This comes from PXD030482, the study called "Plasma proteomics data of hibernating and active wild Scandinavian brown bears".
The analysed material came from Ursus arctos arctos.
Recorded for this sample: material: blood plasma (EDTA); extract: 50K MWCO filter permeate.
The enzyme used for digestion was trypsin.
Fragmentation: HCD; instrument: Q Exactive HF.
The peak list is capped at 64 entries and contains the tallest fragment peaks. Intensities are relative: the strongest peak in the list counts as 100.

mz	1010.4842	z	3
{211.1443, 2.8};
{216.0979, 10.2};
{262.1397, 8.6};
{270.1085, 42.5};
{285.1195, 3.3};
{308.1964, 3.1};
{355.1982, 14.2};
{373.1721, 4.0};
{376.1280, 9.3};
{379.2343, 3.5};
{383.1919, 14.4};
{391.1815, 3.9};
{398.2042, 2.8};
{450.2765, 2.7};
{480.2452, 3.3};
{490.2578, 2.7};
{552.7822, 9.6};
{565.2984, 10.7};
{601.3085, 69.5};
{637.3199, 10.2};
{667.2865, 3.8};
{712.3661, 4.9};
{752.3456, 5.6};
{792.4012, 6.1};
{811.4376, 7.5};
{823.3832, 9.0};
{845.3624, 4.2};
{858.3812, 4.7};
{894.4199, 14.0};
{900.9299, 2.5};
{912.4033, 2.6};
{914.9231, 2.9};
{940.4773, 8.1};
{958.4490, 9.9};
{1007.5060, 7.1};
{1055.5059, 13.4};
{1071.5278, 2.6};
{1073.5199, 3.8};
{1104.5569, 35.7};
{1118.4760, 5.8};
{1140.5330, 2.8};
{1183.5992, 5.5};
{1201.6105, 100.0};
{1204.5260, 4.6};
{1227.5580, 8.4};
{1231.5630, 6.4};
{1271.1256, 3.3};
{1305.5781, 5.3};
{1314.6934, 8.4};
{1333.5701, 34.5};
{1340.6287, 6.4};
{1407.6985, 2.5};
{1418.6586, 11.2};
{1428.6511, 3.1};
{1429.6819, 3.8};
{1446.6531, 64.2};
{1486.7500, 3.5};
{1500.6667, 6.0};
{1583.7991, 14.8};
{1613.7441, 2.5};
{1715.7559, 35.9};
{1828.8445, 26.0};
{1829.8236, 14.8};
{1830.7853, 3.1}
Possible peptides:
* SQC[Carbamidomethyl]LSEVERDELPGDLPPLAADFVEDK, probability 99%
Monoisotopic mass: 3028.4335 Da | Precursor error: -0.9 ppm | Explained intensity: 81% | Bond coverage: 17 of 26 | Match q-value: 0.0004 | Order not shown by the fragments: S1-Q2, S5-D10, G14-D15, F23-V24, D26-K27
Annotation:
- 262.1397: y2 +DK
- 391.1815: y3 +E
- 637.3199: y5 +FV
- 752.3456: y6 +D
- 823.3832: y7 +A
- 894.4199: y8 +A
- 1007.5060: y9 +L
- 1104.5569: y10 +P
- 552.7822: y10^2
- 1201.6105: y11 +P
- 601.3085: y11^2
- 1314.6934: y12 +L
- 1486.7500: y14 +GD
- 1583.7991: y15 +P
- 792.4012: y15^2
- 1271.1256: y23^2
- 216.0979: b2 +SQ
- 376.1280: b3 +C[Carbamidomethyl]
- 1204.5260: b10
- 1333.5701: b11 +E
- 667.2865: b11^2
- 1446.6531: b12 +L
- 1715.7559: b15 +PGD
- 858.3812: b15^2
- 1828.8445: b16 +L
- 914.9231: b16^2
- 373.1721: y3-18
- 1183.5992: y11-18
- 1428.6511: b12-18
- 1305.5781: a11
- 1418.6586: a12
- 211.1443: int. LP
- 270.1085: int. PGD
- 308.1964: int. LPP
- 379.2343: int. PPLA
- 383.1919: int. LPGD
- 480.2452: int. PGDLP
- 565.2984: int. PPLAAD